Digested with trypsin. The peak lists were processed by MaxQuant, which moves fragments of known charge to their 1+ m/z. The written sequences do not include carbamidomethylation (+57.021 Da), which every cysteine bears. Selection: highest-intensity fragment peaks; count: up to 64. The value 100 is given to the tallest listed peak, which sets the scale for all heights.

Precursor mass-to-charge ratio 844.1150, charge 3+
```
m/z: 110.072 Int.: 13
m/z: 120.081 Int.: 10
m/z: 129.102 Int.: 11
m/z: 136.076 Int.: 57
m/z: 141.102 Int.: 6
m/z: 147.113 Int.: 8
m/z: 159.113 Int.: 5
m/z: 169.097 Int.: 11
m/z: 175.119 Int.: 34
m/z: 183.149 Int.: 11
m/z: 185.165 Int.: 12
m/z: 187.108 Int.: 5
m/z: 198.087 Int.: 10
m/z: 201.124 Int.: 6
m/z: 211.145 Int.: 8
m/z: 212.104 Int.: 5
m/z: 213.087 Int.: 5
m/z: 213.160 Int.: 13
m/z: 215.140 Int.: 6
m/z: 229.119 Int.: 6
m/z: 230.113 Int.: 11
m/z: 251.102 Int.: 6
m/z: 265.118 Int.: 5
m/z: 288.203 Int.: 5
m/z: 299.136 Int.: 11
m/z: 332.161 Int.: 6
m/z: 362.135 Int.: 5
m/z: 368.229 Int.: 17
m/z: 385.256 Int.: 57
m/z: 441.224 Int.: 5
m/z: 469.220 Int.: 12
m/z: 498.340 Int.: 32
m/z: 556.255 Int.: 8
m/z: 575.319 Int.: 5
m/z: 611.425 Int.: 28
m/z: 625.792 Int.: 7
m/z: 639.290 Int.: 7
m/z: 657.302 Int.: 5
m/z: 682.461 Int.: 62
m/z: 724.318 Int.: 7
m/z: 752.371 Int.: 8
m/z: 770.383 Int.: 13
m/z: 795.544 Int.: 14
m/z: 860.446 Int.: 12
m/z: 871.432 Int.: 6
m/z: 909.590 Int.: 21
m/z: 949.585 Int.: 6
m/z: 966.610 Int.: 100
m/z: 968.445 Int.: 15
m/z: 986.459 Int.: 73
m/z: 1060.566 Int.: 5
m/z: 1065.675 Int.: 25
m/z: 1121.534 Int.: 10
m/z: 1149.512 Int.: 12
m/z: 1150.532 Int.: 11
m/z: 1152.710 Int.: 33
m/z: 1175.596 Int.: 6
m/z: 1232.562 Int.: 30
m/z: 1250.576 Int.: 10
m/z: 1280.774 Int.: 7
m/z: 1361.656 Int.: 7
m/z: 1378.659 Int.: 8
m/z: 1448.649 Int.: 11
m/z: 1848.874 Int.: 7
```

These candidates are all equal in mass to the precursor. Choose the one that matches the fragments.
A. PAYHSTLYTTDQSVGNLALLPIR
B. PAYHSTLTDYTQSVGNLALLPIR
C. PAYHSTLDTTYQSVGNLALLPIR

PAYHSTLTDYTQSVGNLALLPIR, choice B.

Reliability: firm, 99%
Fragment annotation:
110.07 H immonium
136.08 Y immonium
141.10 a2
159.11 int SV-CO
169.10 b2
175.12 y1
183.15 int LP-CO
187.11 int SV
211.15 int LP
212.10 int TQ-H2O
215.14 int TL
230.11 int TQ
265.12 int YT
288.20 y2
332.16 b3
368.23 y3-NH3
385.26 y3
441.22 a4
469.22 b4
498.34 y4
556.26 b5
611.43 y5
625.79 b11++
639.29 b6-H2O
657.30 b6
682.46 y6
752.37 b7-H2O
770.38 b7
795.54 y7
871.43 b8
909.59 y8
949.59 y9-NH3
966.61 y9
968.45 b9-H2O
986.46 b9
1065.68 y10
1121.53 a10
1149.51 b10
1152.71 y11
1232.56 b11-H2O
1250.58 b11
1280.77 y12
1848.87 b17